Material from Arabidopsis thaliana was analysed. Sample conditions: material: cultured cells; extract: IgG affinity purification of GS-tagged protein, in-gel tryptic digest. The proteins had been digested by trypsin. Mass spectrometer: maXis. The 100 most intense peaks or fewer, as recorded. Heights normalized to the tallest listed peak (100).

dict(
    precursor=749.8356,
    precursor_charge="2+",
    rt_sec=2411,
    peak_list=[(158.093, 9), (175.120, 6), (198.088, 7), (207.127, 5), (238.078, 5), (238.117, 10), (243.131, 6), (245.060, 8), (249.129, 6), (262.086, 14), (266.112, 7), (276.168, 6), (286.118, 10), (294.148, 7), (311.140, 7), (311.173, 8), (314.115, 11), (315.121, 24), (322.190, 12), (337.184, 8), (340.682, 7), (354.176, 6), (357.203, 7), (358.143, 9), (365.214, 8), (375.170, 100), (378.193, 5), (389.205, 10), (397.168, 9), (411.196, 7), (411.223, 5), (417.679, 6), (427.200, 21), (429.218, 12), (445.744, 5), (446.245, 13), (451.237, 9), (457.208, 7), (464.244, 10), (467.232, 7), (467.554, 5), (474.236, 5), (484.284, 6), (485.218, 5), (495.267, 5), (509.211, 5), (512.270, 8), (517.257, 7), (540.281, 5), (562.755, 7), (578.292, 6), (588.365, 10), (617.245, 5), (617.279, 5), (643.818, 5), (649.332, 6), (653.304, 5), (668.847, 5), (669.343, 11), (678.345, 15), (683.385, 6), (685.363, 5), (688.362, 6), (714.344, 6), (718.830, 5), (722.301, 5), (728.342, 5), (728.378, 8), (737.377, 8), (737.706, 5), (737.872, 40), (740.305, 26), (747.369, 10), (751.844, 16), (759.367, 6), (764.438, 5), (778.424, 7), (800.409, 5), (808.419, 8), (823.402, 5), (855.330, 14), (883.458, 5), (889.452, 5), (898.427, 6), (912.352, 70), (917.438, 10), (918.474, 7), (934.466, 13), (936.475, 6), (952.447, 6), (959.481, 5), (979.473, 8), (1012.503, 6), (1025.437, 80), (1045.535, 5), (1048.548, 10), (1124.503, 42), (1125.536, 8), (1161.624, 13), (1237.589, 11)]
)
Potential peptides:
- M(+15.99)NLVLGDC(+57.02)EEFR	0.99
Precursor error: -1.7 ppm
Share of listed intensity explained: 43%
Bond coverage: 9 of 11
Observed mass: 1497.657 Da
Explained peaks:
ion	m/z
y1-NH3	158.093
y1	175.120
b2-CH4SO	198.088
b2-NH3	245.060
b2	262.086
b3-CH4SO	311.173
y2	322.190
b3-NH3	358.143
b3	375.170
a4	446.245
y3	451.237
b4-NH3	457.208
b4	474.236
y9²⁺	562.755
y5-H2O	722.301
y5	740.305
b7	759.367
y6	855.330
y7	912.352
y8	1025.437
y9	1124.503
y10	1237.589